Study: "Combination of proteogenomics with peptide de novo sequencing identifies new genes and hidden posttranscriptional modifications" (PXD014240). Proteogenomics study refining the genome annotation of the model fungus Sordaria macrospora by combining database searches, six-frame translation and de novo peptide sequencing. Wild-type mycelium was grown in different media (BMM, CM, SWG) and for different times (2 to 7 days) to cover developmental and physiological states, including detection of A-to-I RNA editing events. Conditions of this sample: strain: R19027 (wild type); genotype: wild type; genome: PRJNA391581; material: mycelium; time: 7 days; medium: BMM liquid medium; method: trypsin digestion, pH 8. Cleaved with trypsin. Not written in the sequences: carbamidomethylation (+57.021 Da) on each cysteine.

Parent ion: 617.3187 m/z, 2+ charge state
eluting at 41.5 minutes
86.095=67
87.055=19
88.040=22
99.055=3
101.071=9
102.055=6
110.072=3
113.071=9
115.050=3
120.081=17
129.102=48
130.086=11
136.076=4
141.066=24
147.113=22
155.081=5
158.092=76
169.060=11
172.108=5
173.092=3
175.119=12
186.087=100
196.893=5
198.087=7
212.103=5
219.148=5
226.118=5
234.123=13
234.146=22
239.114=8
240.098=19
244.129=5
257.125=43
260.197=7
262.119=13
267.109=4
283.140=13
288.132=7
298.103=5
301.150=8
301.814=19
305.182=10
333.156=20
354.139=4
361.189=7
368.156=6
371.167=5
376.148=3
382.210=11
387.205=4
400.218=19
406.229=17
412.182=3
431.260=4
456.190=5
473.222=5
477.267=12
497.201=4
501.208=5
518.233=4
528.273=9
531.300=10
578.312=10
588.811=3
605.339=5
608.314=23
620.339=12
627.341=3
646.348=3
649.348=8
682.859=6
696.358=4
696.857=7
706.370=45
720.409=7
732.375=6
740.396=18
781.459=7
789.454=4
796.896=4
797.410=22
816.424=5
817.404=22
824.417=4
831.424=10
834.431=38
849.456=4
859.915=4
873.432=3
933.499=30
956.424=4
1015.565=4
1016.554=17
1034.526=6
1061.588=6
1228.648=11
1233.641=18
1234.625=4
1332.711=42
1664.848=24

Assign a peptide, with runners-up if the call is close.
- GDKVQGATATASK (90%)

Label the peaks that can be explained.
88.04 immonium D; 101.07 immonium Q; 129.10 y1-18; 130.09 y1-17; 147.11 y1; 226.12 internal ATA-18; 234.15 y2; 244.13 internal ATA; 257.13 internal QGA; 283.14 b3-18; 301.15 b3; 305.18 y3; 382.21 b4-18; 400.22 b4; 406.23 y4; 477.27 y5; 528.27 b5; 531.30 y11^2; 578.31 y6; 588.81 y12^2; 608.31 parent-18^2; 649.35 y7; 706.37 y8; 816.42 y9-18; 817.40 y9-17; 834.43 y9; 933.50 y10; 1061.59 y11; 1233.64 parent